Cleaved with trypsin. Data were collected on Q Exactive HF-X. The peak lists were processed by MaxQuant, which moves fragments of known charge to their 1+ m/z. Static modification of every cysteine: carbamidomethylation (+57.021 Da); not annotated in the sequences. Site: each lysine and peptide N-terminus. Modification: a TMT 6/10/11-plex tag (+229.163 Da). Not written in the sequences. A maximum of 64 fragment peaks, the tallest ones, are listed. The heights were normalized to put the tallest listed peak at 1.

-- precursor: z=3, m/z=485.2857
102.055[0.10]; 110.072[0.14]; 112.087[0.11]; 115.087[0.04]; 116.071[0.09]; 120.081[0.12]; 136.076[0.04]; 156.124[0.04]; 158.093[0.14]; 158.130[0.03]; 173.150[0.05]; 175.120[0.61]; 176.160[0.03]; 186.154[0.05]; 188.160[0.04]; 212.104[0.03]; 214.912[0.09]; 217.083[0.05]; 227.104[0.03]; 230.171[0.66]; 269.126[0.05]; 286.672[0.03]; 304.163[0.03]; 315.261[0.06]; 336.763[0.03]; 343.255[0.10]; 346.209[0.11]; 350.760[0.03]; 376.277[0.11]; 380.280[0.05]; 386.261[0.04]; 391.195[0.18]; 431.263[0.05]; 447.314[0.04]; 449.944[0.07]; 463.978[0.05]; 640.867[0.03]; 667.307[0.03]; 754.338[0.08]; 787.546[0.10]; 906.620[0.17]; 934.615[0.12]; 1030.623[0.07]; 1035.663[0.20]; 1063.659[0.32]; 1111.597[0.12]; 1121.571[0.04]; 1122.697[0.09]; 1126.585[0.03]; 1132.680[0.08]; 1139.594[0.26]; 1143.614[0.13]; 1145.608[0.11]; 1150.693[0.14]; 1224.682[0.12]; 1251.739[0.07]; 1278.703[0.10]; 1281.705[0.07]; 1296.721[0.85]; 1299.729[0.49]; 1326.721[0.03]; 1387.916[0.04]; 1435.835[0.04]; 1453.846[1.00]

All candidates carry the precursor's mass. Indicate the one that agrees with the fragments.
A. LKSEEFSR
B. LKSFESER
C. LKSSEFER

B. b and y ions matched to peaks: 7 for A, 12 for B and 9 for C.

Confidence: 99%
Peak assignments: E immonium (102.055) | R-NH3 immonium (112.087) | F immonium (120.081) | y_1-NH3 (158.093) | y_1 (175.120) | tag ion (230.171) | y_2 (304.163) | a_1 (315.261) | b_1 (343.255) | b_2^2 (350.760) | y_3 (391.195) | y_5 (667.307) | y_6 (754.338) | b_3 (787.546) | a_4 (906.620) | b_4 (934.615) | a_5 (1035.663) | b_5 (1063.659) | y_7 (1111.597) | a_6 (1122.697) | b_6-H2O (1132.680) | b_6 (1150.693) | prec (1453.846)